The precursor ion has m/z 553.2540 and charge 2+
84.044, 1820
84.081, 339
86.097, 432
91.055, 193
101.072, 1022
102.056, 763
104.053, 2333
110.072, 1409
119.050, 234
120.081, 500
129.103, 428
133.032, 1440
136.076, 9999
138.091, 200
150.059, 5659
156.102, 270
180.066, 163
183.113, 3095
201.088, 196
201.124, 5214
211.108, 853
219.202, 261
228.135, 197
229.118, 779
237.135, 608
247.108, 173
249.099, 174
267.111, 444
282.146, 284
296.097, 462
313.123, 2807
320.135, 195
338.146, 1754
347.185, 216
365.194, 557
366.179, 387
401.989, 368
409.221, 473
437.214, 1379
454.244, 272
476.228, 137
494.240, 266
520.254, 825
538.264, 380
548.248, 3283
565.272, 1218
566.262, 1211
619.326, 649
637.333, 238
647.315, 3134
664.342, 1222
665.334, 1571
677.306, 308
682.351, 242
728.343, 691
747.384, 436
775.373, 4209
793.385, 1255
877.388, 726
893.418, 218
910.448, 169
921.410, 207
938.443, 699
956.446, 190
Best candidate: EVAEHVQYM (confidence 99%)
PTMs: none | Bond coverage: 5 of 8 | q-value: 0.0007 | Organism: Homo sapiens | Neutral mass: 1104.493 Da | Order not shown by the fragments: E1-V2, A3-E4, V6-Q7
Ion assignments:
84.044, 1820 immonium E-H2O
84.081, 339 ?
86.097, 432 ?
91.055, 193 ?
101.072, 1022 immonium Q
102.056, 763 a1
104.053, 2333 immonium M
110.072, 1409 immonium H
119.050, 234 ?
120.081, 500 ?
129.103, 428 ?
133.032, 1440 ?
136.076, 9999 immonium Y
138.091, 200 ?
150.059, 5659 y1
156.102, 270 ?
180.066, 163 ?
183.113, 3095 ?
201.088, 196 internal AE
201.124, 5214 a2
211.108, 853 b2-H2O
219.202, 261 ?
228.135, 197 internal VQ
229.118, 779 b2
237.135, 608 internal HV
247.108, 173 ?
249.099, 174 internal EH-H2O
267.111, 444 internal EH
282.146, 284 b3-H2O
296.097, 462 ?
313.123, 2807 y2
320.135, 195 internal AEH-H2O
338.146, 1754 internal AEH
347.185, 216 ?
365.194, 557 internal HVQ
366.179, 387 internal EHV
401.989, 368 ?
409.221, 473 ?
437.214, 1379 internal VAEH
454.244, 272 ?
476.228, 137 ?
494.240, 266 internal EHVQ
520.254, 825 ?
538.264, 380 a5
548.248, 3283 b5-H2O
565.272, 1218 ?
566.262, 1211 b5
619.326, 649 ?
637.333, 238 ?
647.315, 3134 b6-H2O
664.342, 1222 ?
665.334, 1571 ?
677.306, 308 y5
682.351, 242 ?
728.343, 691 ?
747.384, 436 ?
775.373, 4209 b7-H2O
793.385, 1255 b7
877.388, 726 y7
893.418, 218 ?
910.448, 169 ?
921.410, 207 ?
938.443, 699 b8-H2O
956.446, 190 b8

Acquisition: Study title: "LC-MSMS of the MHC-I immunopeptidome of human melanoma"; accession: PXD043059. Sample source (organism): Homo sapiens. Sample details: extract: MHC class I immunoprecipitated peptides. The experiment did not involve protease digestion of the sample. The experiment used orbitrap as its mass spectrometer.